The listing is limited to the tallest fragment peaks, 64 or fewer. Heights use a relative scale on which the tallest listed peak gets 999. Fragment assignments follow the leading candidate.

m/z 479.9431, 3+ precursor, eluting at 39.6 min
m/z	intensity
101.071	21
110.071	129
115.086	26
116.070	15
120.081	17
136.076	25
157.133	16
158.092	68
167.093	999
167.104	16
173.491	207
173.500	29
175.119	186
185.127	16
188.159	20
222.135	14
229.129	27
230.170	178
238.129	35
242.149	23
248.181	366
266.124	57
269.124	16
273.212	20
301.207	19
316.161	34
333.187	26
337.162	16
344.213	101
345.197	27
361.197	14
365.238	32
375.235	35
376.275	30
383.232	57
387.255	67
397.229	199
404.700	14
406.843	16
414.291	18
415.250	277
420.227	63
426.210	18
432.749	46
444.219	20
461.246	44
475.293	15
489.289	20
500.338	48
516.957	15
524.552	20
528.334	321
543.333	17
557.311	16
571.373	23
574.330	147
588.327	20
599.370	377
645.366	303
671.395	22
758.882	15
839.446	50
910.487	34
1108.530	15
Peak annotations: 175.119 [y1], 333.187 [y3], 461.246 [y4], 574.330 [y5], 645.366 [y6], 839.446 [y7], 420.227 [y7^2+], 910.487 [y8], 344.213 [b1], 415.250 [b2], 528.334 [b3], 599.370 [b4], 397.229 [b5^2+], 432.749 [b6^2+], 489.289 [b7^2+], 158.092 [y1-17], 229.129 [y2-17], 316.161 [y3-17], 444.219 [y4-17], 588.327 [b9-17^2+], 387.255 [a2], 500.338 [a3], 571.373 [a4], 157.133 [internal-AL-28], 185.127 [internal-AL], 238.129 [internal-AH[+57.0215]-28], 242.149 [internal-LQ], 266.124 [internal-AH[+57.0215]], 337.162 [internal-AH[+57.0215]A], 101.071 [imm(Q)], 110.071 [imm(H)], 230.170 [tag ion]
Assignment: [+229.1629]-NALAH[+57.0215]ALQSAR
Conf.: 0.90
PTMs: a TMT 6/10/11-plex tag on the N-terminus and carbamidomethylation on H5 | Molecular formula: C58[13C]4H105N20[15N]O18 | Monoisotopic mass: 1436.8051 Da | Matched intensity: 58% | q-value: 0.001 | Precursor neutral mass: 1436.807 Da

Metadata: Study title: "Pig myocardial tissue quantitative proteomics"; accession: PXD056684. Organism: Sus scrofa domesticus. Sample conditions: strain: Large White; material: myocardial tissue. The digesting enzyme was trypsin. Spectra from Orbitrap Fusion, fragmentation method HCD.